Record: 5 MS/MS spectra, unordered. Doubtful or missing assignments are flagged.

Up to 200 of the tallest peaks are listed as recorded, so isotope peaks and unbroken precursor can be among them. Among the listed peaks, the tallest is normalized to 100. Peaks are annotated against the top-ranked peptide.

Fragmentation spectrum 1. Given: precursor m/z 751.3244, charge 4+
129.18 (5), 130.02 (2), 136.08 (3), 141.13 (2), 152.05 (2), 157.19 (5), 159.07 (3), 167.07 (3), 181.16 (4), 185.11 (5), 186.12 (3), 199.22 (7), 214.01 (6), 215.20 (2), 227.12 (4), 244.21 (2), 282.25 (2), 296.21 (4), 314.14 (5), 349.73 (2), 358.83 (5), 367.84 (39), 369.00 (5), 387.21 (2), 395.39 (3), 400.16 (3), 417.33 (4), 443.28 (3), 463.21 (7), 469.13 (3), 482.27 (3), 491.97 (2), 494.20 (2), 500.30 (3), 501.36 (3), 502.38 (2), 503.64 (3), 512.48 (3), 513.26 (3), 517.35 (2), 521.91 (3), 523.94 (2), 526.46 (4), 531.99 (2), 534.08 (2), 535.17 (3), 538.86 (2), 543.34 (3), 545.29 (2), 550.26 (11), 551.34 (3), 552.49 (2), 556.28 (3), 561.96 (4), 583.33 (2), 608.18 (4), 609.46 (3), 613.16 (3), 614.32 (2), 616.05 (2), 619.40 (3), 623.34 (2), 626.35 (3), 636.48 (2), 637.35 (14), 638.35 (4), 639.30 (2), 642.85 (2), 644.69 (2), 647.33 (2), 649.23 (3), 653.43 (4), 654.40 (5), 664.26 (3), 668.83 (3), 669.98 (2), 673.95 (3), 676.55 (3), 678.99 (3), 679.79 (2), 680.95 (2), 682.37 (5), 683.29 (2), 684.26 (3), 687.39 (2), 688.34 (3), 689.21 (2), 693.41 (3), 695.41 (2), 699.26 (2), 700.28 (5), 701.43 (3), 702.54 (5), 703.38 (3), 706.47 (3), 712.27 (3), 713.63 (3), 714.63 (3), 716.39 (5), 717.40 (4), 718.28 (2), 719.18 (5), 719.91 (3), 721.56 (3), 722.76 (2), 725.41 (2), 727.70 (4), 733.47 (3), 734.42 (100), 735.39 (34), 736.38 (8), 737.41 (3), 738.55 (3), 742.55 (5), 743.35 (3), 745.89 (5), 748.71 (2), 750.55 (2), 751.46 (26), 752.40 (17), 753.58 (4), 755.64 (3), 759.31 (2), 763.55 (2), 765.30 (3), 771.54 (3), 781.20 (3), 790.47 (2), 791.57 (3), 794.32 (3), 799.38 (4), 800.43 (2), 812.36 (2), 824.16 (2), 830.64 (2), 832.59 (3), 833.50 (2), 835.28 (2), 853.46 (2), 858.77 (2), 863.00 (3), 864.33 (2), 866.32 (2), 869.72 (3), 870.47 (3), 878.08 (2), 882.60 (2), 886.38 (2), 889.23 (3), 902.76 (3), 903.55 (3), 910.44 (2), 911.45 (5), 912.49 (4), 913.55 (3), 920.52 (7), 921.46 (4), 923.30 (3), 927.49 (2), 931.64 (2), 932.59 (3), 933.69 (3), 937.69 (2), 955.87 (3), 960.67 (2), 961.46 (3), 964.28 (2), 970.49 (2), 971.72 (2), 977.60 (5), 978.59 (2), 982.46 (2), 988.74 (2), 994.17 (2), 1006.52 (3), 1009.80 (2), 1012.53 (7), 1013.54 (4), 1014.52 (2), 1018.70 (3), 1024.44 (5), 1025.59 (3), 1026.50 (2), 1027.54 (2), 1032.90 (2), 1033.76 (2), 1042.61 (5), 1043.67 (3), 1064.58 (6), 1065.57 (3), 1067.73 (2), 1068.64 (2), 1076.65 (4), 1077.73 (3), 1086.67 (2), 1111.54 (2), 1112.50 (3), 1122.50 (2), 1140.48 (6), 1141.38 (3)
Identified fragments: none
Top candidate: unknown

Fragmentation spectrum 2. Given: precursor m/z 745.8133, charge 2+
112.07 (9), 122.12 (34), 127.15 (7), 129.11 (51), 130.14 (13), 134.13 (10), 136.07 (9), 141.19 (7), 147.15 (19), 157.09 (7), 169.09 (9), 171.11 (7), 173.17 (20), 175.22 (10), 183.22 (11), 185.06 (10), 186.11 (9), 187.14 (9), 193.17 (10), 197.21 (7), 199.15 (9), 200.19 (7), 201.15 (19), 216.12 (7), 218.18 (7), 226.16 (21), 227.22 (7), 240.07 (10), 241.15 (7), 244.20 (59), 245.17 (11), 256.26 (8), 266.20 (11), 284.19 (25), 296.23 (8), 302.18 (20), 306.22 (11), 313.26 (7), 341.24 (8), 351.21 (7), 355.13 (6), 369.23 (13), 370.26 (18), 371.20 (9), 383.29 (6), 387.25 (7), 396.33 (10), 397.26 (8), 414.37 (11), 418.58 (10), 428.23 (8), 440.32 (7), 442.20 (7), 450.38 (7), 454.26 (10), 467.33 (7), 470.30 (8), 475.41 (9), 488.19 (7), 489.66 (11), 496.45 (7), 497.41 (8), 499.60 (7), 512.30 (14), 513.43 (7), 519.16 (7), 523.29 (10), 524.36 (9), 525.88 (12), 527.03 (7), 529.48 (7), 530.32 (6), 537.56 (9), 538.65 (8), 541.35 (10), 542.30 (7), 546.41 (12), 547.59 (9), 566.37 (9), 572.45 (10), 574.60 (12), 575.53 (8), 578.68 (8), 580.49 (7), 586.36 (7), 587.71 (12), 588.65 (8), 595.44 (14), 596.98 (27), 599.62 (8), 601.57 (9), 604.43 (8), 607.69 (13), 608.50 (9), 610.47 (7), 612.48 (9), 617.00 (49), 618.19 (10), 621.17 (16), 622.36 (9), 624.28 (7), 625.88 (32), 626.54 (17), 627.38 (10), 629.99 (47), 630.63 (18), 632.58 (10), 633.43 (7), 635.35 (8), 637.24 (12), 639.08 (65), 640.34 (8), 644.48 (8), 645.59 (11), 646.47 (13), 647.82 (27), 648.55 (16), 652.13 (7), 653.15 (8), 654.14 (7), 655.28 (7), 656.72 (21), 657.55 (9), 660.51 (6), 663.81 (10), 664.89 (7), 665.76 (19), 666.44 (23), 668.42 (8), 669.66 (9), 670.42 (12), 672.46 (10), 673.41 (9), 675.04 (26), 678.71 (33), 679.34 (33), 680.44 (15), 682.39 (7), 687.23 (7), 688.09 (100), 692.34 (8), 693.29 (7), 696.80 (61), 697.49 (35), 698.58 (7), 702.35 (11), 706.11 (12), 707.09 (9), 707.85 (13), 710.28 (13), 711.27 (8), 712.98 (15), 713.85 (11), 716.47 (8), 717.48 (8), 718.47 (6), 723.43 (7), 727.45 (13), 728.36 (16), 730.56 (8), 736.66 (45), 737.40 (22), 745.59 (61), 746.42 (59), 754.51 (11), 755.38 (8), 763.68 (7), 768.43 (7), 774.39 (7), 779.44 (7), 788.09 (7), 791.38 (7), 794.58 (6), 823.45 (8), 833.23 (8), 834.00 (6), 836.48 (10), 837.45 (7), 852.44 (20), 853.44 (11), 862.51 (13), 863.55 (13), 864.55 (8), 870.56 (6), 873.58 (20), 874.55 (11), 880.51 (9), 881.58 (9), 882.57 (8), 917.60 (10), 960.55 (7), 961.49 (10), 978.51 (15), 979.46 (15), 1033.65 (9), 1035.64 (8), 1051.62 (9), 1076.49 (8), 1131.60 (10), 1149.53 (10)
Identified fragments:
147.15 → y1
244.20 → y2
512.30 → y4
852.44 → y7
1076.49 → y9
201.15 → b2
302.18 → b3
639.08 → b6
979.46 → b9
129.11 → y1-H2O
226.16 → y2-H2O
313.26 → y3-H3PO4
754.51 → y7-H3PO4
978.51 → y9-H3PO4
284.19 → b3-H2O
454.26 → b5-H2O
541.35 → b6-H3PO4
621.17 → b6-H2O
961.49 → b9-H2O
1149.53 → b11-H3PO4
173.17 → a2
387.25 → a4
696.80 → precursor-H3PO4^2+
736.66 → precursor-H2O^2+
853.44 → y7 isotope
Top candidate: EATLGS[+79.9663]PKDTS[+79.9663]PK, strong, 95%
Monoisotopic mass: 1489.6103 Da; Matched intensity: 21%

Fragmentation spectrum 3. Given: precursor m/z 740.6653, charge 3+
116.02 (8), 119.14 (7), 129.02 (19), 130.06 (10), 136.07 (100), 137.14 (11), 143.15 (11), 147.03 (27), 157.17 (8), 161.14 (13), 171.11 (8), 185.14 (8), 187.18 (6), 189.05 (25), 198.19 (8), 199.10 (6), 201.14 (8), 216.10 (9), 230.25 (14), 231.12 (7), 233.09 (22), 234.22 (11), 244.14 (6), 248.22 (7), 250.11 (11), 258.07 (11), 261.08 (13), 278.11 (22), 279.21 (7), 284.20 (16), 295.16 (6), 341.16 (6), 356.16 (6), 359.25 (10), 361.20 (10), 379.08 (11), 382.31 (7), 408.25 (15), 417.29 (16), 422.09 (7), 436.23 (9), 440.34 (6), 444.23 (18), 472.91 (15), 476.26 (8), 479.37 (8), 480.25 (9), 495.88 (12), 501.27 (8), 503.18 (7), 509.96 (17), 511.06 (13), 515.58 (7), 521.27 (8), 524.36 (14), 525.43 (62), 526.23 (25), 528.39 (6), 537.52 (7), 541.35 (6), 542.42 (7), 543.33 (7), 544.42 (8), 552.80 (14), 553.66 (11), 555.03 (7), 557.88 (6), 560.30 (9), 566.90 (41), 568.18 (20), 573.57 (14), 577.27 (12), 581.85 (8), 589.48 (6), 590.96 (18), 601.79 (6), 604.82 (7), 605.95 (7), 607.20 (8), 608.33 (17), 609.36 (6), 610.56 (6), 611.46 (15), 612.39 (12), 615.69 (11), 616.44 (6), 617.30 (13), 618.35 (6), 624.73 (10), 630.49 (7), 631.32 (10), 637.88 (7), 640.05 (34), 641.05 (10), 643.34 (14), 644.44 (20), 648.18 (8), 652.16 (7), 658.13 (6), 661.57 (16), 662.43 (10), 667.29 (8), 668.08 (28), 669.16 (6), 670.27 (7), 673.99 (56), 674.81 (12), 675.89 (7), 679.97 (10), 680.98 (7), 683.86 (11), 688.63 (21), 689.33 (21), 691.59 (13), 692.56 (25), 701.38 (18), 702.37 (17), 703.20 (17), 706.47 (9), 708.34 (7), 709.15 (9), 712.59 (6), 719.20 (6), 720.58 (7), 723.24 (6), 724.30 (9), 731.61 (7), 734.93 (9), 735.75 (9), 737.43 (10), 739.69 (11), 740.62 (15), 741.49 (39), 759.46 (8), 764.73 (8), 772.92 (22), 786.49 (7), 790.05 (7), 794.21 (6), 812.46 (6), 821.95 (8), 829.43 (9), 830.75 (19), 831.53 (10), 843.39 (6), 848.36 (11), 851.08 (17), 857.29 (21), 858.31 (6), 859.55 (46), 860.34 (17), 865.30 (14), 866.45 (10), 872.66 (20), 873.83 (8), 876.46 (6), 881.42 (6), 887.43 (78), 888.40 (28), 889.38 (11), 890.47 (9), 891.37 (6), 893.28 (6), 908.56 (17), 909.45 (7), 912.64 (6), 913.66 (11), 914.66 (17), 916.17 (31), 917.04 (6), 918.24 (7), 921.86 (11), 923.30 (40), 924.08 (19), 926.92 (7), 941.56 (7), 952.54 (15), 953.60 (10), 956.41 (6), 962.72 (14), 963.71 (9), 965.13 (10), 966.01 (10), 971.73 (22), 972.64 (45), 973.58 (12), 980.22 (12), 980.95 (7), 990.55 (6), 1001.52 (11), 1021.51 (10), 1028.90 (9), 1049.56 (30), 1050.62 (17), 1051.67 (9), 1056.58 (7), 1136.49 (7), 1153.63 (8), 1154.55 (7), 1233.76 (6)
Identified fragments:
147.03 → y1
408.25 → y4
521.27 → y5
608.33 → y6
737.43 → y7
865.30 → y8
952.54 → y9
1049.56 → y10
525.43 → y10^2+
1136.49 → y11
617.30 → y12^2+
278.11 → b2
379.08 → b3
923.30 → y18-H3PO4^2+
537.52 → b10-H3PO4^2+
250.11 → a2
361.20 → b6^2+ or b3-H2O
734.93 → precursor-H2O^3+
136.07 → imm. Y
609.36 → y6 isotope
866.45 → y8 isotope
953.60 → y9 isotope
1050.62 → y10 isotope
Top candidate: YNTEGRVS[+79.9663]PSPSQESLSSSK, strong, 90%; YNTEGRVSPS[+79.9663]PSQESLSSSK, very weak, 5%
Monoisotopic mass: 2218.9743 Da; Matched intensity: 18%

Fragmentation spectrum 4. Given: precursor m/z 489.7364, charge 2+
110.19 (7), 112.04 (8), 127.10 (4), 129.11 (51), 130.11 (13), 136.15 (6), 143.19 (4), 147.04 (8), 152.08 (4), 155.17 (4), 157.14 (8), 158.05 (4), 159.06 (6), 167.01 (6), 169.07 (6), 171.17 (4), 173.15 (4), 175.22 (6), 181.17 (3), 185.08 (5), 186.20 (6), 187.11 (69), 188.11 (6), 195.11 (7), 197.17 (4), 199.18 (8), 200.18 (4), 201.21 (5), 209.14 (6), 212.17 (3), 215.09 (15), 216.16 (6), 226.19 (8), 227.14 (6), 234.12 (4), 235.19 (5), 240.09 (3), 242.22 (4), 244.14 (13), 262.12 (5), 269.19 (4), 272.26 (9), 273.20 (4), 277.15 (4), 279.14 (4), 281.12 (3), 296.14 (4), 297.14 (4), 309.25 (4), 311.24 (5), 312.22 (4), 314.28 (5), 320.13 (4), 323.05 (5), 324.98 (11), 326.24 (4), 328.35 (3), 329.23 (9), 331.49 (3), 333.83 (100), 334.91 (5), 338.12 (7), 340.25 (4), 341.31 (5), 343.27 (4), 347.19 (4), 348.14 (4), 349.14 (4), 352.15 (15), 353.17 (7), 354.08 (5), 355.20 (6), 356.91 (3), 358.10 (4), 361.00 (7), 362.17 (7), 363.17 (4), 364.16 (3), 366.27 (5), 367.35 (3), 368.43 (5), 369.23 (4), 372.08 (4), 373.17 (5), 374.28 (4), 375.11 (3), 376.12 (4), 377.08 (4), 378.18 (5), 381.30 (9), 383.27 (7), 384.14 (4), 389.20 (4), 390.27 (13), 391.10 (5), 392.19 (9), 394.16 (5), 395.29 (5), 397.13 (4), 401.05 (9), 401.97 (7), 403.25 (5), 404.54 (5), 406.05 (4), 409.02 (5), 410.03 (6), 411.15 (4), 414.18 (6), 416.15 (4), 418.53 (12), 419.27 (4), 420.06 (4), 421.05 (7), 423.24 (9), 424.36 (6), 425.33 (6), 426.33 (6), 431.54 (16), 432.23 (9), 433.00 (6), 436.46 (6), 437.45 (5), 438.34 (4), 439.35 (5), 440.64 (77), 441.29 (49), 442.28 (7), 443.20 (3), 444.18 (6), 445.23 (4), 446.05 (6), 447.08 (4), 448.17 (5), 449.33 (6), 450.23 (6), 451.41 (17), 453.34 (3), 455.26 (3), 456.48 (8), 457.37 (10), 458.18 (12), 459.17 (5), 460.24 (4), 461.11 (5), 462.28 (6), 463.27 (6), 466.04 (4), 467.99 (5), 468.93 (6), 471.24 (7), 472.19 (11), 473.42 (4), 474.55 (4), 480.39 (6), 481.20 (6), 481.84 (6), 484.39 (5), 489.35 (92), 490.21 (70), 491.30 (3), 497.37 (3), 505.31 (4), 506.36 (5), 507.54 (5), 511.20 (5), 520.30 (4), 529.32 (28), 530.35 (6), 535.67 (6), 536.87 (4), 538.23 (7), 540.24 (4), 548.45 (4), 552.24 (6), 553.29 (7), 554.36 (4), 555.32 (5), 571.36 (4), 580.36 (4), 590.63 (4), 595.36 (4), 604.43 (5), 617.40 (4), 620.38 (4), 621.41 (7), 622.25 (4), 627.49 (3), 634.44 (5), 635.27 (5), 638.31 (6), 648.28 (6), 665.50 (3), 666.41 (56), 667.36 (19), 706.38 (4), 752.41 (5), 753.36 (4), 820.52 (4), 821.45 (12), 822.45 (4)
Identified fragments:
215.09 → b2
352.15 → b3
423.24 → b4
552.24 → b5
129.11 → y1-H2O
329.23 → y3-H3PO4
458.18 → y4-H3PO4
529.32 → y5-H3PO4
666.41 → y6-H3PO4
390.27 → y7-H3PO4^2+
187.11 → a2
440.64 → precursor-H3PO4^2+
459.17 → y4-H3PO4 isotope
530.35 → y5-H3PO4 isotope
667.36 → y6-H3PO4 isotope
Top candidate: TIHAELS[+79.9663]K, very strong, 99%
Monoisotopic mass: 977.4583 Da; Matched intensity: 23%

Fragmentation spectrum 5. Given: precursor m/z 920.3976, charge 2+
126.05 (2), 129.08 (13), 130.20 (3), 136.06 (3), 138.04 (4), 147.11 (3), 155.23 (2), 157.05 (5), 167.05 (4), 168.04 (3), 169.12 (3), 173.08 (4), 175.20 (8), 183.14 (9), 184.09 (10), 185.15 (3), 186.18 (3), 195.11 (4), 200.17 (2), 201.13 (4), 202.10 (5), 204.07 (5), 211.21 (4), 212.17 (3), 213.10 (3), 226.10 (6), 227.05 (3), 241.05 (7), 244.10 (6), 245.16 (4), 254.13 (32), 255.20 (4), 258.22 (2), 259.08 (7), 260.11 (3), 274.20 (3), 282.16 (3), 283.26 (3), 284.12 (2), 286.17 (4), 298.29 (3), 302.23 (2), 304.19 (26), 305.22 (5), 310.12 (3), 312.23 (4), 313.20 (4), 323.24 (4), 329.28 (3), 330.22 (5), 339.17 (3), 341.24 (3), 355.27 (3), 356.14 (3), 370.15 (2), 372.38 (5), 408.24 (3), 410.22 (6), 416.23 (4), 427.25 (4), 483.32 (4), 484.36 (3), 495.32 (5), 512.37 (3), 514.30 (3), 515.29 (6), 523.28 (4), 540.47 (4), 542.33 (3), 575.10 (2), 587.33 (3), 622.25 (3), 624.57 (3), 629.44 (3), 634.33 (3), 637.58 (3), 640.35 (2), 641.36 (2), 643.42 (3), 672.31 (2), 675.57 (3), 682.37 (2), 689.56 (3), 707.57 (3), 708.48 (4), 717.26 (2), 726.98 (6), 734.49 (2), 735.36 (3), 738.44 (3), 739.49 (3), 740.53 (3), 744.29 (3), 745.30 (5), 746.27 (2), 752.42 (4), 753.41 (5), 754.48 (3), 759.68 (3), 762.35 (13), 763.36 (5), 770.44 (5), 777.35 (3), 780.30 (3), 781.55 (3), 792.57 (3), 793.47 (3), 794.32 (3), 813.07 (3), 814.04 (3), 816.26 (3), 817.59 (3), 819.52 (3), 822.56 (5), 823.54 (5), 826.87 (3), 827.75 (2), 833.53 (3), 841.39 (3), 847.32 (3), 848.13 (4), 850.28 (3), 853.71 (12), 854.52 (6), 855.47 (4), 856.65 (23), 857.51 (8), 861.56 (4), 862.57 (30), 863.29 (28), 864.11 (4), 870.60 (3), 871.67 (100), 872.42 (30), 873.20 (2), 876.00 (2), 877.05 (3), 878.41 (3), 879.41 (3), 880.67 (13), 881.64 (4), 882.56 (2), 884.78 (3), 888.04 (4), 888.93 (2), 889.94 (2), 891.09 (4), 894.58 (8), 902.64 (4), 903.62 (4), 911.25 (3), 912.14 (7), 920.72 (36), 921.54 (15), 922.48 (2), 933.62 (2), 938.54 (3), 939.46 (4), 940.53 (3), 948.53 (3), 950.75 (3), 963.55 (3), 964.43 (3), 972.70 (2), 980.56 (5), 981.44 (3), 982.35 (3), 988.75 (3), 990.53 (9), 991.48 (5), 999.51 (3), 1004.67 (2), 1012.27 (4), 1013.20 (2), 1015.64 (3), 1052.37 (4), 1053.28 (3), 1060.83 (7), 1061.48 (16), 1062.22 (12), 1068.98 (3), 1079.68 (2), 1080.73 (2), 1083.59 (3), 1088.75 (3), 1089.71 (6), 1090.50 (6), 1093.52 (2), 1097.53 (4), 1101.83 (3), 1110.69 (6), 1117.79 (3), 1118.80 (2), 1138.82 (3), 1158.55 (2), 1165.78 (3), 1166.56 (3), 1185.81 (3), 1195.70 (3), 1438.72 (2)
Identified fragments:
175.20 → y1
304.19 → y2
634.33 → y5
762.35 → y6
990.53 → y8
254.13 → b2
341.24 → b3
735.36 → b6
850.28 → b7
963.55 → b8
323.24 → b3-H2O
410.22 → b4-H3PO4
523.28 → b5-H3PO4
752.42 → b7-H3PO4
980.56 → b9-H3PO4
1061.48 → b9-NH3
1195.70 → b11-H3PO4
1438.72 → b13-H3PO4
129.08 → a1
313.20 → a3
871.67 → precursor-H3PO4^2+
763.36 → y6 isotope
981.44 → b9-H3PO4 isotope
991.48 → y8 isotope
Top candidate: RPSS[+79.9663]LNDLDQSQDER, moderate, 75%; RPS[+79.9663]SLNDLDQSQDER, very weak, 25%

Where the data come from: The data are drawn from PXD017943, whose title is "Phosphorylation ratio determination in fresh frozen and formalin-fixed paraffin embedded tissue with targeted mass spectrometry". The material is from Homo sapiens. The study tests whether targeted parallel reaction monitoring (PRM) can determine phosphorylation ratios of selected phosphosites (AHNAK, CAMK2D, EIF4B, EGFR) in formalin-fixed paraffin-embedded (FFPE) tissue as well as in fresh frozen (FF) tissue. Normal brain and glioblastoma tissues were processed in parallel as FF and FFPE, with stable isotope labelled peptide spikes and repeated processing and injections to assess reproducibility. Source instrument: Orbitrap Fusion Lumos. Fragment masses are of low resolution, good to about 0.5 m/z.